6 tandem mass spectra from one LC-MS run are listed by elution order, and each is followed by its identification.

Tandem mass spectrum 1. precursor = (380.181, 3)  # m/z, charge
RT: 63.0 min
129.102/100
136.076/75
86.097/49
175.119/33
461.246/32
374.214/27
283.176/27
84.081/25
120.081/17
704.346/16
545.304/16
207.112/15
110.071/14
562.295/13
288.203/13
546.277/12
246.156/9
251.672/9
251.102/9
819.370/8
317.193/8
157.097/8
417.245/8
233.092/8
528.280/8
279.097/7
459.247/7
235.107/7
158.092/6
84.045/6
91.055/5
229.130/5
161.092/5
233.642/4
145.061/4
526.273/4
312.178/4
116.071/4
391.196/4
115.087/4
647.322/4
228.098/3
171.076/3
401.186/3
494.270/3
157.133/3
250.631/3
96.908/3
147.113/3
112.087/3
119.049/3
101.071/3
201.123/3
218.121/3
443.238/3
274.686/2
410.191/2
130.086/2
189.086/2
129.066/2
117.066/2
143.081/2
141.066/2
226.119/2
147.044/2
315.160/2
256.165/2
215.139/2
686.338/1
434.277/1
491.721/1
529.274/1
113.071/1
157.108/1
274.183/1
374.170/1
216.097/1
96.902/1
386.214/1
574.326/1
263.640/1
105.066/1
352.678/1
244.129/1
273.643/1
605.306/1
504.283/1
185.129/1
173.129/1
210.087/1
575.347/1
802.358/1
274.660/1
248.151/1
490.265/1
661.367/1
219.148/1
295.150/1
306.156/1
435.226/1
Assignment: GVYDGTSFHR
Est. probability: 0.99
Order not shown by the fragments: G1-V2
Assigned peaks: 110.071 immonium H, 112.087 immonium R-NH3, 120.081 immonium F, 129.102 a_2+, 136.076 immonium Y, 157.097 b_2+, 157.108 y_1-H2O+, 158.092 y_1-NH3+, 161.092 int TS-CO, 171.076 int TS-H2O, 175.119 y_1+, 189.086 int TS, 207.112 int SF-CO, 235.107 int SF, 251.102 int YD-CO, 273.643 y_4++, 279.097 int YD, 295.150 y_2-NH3+, 312.178 y_2+, 315.160 y_5-H2O++, 352.678 y_6++, 401.186 y_7-H2O++, 410.191 y_7++, 459.247 y_3+, 491.721 y_8++, 546.277 y_4+, 647.322 y_5+, 686.338 y_6-H2O+, 704.346 y_6+, 819.370 y_7+

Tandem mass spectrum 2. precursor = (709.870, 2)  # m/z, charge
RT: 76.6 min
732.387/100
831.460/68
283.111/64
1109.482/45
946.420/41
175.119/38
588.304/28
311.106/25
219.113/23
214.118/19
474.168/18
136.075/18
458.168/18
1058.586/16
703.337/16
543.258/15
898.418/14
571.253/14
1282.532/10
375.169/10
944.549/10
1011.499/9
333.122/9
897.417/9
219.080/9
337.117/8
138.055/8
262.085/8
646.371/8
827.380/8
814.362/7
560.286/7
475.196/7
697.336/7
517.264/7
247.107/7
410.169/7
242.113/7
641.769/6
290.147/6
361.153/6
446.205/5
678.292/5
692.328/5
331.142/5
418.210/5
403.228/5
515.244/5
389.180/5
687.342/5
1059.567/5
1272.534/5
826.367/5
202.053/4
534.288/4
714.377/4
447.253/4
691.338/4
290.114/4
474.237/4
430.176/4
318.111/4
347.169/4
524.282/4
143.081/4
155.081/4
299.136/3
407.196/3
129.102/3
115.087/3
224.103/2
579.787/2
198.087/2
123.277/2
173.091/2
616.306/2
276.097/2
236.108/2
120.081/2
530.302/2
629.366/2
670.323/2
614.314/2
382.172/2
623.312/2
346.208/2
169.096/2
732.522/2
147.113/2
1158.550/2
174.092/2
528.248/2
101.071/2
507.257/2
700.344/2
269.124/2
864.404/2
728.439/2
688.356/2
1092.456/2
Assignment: AAAM(ox)NIVPTSTGAAK
Est. probability: 0.99
Order not shown by the fragments: P8-T9, G12-A14
Assigned peaks: 115.087 a_2+, 129.102 y_1-H2O+, 143.081 b_2+, 147.113 y_1+, 214.118 b_3+, 290.114 int AAM(ox), 333.122 int AM(ox)N, 346.208 y_4+, 361.153 b_4+, 375.169 int M(ox)NI, 446.205 int AM(ox)NI, 447.253 y_5+, 458.168 b_5-NH3+, 474.237 int M(ox)NIV, 475.196 b_5+, 515.244 int PTSTGA, 517.264 y_6-NH3+, 524.282 b_6-CH4SO+, 534.288 y_6+, 571.253 b_6-NH3+, 670.323 b_7-NH3+, 687.342 b_7+, 714.377 y_8-H2O+, 732.387 y_8+, 831.460 y_9+, 944.549 y_10+, 1058.586 y_11+
Likely co-fragmented peptide: M(ox)YYDQDANLDR/2 at m/z 710.30, with 175.119 y_1+, 290.147 y_2+, 311.106 b_2+, 403.228 y_3+, 474.168 b_3+, 703.337 y_6+, 946.420 y_8+, 1109.482 y_9+

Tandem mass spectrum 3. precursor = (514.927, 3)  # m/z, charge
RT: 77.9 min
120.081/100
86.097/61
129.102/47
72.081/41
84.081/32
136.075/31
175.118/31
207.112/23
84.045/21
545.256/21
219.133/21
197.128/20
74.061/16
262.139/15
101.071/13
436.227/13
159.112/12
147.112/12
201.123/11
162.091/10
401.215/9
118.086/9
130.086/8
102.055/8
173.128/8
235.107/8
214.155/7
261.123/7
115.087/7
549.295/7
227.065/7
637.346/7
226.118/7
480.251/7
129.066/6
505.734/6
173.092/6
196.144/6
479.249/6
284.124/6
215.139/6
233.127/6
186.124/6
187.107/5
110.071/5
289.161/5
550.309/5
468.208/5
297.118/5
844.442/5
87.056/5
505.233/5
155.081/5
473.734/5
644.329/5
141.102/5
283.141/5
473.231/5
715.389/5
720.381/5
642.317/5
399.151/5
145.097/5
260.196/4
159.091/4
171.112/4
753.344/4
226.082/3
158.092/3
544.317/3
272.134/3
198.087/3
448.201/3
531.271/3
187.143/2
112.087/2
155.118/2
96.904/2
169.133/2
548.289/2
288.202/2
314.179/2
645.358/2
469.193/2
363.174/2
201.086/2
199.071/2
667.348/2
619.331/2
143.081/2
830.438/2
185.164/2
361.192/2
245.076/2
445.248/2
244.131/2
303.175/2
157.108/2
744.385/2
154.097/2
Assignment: QIEDLGDKVPADDK
Est. probability: 0.90
Order not shown by the fragments: Q1-K8, A11-D12
Assigned peaks: 72.081 immonium V, 74.061 y_1++, 84.045 immonium E-H2O, 84.081 immonium K-NH3, 86.097 immonium L/I, 101.071 a_1+, 102.055 immonium E, 129.102 y_1-H2O+, 130.086 y_1-NH3+, 147.112 y_1+, 214.155 a_2+, 244.131 y_2-H2O+, 262.139 y_2+, 284.124 int PAD, 399.151 int PADD, 448.201 y_4+, 468.208 b_4-H2O+, 469.193 b_4-NH3+, 545.256 y_5+, 548.289 b_10++, 642.317 y_12-H2O++, 644.329 y_6+, 753.344 b_7-H2O+

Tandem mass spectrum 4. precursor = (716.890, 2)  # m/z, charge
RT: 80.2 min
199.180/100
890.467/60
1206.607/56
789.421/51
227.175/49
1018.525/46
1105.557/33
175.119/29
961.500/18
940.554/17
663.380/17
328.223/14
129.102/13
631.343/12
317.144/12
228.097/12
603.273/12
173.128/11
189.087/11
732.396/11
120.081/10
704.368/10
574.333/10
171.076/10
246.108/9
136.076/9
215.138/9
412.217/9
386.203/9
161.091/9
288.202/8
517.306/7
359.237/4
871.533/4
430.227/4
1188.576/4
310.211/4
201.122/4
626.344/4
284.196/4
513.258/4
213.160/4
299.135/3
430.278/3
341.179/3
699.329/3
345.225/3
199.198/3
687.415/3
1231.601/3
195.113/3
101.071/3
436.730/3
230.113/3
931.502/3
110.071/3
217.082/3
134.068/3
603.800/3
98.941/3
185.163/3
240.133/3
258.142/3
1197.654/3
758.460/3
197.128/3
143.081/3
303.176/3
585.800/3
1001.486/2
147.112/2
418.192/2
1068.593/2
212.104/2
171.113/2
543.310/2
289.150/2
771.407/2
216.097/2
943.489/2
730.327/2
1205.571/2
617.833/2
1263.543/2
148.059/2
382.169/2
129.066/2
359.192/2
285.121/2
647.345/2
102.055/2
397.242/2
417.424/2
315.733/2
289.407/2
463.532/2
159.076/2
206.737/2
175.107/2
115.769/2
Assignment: LITSGATGTNSAAIR
Est. probability: 0.99
Order not shown by the fragments: none
Assigned peaks: 101.071 int GA-CO, 129.066 int GA, 143.081 int AA, 159.076 int TG, 161.091 int TS-CO, 171.076 int TS-H2O, 175.119 y_1+, 189.087 int TS, 197.128 int IT-H2O, 199.180 a_2+, 212.104 int GAT-H2O, 215.138 int IT, 216.097 int TN, 227.175 b_2+, 228.097 int TSG-H2O, 230.113 int GAT, 246.108 int TSG, 288.202 y_2+, 310.211 b_3-H2O+, 317.144 int TSGA, 328.223 b_3+, 359.192 int ITSG, 359.237 y_3+, 386.203 y_8-H2O++, 397.242 b_4-H2O+, 430.278 y_4+, 436.730 y_9-H2O++, 517.306 y_5+, 543.310 b_6+, 603.800 y_13++, 626.344 b_7-H2O+, 631.343 y_6+, 732.396 y_7+, 771.407 y_8-H2O+, 789.421 y_8+, 890.467 y_9+, 943.489 y_10-H2O+, 961.500 y_10+, 1001.486 y_11-NH3+, 1018.525 y_11+, 1105.557 y_12+, 1188.576 y_13-H2O+, 1206.607 y_13+

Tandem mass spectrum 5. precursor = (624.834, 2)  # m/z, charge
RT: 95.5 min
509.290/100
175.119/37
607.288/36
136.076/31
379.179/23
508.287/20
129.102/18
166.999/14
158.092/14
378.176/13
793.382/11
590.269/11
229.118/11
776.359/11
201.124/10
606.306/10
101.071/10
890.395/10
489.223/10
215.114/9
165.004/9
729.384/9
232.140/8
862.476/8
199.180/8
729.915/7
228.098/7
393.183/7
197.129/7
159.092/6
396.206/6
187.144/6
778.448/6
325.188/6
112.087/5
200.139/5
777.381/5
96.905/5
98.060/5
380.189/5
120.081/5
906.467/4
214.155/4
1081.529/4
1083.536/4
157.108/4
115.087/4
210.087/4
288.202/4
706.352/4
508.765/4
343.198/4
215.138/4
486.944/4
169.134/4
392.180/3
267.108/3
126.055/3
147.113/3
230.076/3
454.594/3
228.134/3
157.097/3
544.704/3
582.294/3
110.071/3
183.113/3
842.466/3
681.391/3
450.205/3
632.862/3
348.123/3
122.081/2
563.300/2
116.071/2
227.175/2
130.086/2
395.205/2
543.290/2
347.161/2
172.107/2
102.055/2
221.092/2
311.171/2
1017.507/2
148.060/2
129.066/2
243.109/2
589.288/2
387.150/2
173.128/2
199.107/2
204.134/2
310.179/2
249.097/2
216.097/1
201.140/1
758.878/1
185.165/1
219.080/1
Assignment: LTQLSVGVM(ox)ER
Est. probability: 0.99
Order not shown by the fragments: L1-T2, G7-E10
Assigned peaks: 101.071 immonium Q, 102.055 immonium E, 112.087 immonium R-NH3, 157.108 y_1-H2O+, 158.092 y_1-NH3+, 175.119 y_1+, 187.144 a_2+, 197.129 b_2-H2O+, 215.138 b_2+, 325.188 b_3-H2O+, 343.198 b_3+, 508.765 y_9-H2O++, 543.290 y_5-CH4SO+, 607.288 y_5+, 681.391 b_7-H2O+, 706.352 y_6+, 729.384 y_7-CH4SO+, 776.359 y_7-NH3+, 793.382 y_7+, 842.466 y_8-CH4SO+, 906.467 y_8+, 1017.507 y_9-NH3+

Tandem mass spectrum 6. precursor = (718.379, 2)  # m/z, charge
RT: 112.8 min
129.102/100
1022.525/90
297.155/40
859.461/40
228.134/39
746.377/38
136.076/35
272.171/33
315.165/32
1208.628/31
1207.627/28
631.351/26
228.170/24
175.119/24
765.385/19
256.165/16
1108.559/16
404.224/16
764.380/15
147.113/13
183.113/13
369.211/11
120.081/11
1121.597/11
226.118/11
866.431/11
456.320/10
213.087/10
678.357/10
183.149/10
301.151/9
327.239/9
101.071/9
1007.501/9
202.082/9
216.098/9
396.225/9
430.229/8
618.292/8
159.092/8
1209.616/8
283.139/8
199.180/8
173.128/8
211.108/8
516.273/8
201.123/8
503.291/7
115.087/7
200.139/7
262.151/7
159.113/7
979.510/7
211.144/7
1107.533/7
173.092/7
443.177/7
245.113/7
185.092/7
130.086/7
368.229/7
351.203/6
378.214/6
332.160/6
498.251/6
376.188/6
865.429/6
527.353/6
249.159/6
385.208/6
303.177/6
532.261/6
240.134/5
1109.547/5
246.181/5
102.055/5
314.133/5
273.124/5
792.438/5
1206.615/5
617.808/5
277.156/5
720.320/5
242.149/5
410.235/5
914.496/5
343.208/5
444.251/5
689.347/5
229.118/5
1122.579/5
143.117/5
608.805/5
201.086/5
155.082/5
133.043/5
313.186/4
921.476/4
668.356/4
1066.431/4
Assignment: LNSVYLDQVTQR
Est. probability: 0.99
Order not shown by the fragments: L1-N2
Assigned peaks: 101.071 immonium Q, 136.076 immonium Y, 175.119 y_1+, 200.139 a_2+, 211.108 b_2-NH3+, 228.134 b_2+, 283.139 int NSV-H2O, 297.155 b_3-H2O+, 301.151 int NSV, 303.177 y_2+, 315.165 b_3+, 396.225 b_4-H2O+, 404.224 y_3+, 503.291 y_4+, 631.351 y_5+, 746.377 y_6+, 859.461 y_7+, 1022.525 y_8+, 1121.597 y_9+, 1208.628 y_10+

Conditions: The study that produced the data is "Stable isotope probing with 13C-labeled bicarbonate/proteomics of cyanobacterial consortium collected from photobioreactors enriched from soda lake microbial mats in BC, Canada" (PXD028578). The biological material was derived from Phormidium sp. OSCR. Conditions of this sample: material: cell pellet; treatment: 13C-bicarbonate (2% 13C); setting: stirred photobioreactor, 16:8 h light:dark. The proteins had been digested by trypsin. Run on Q Exactive, fragmented with HCD.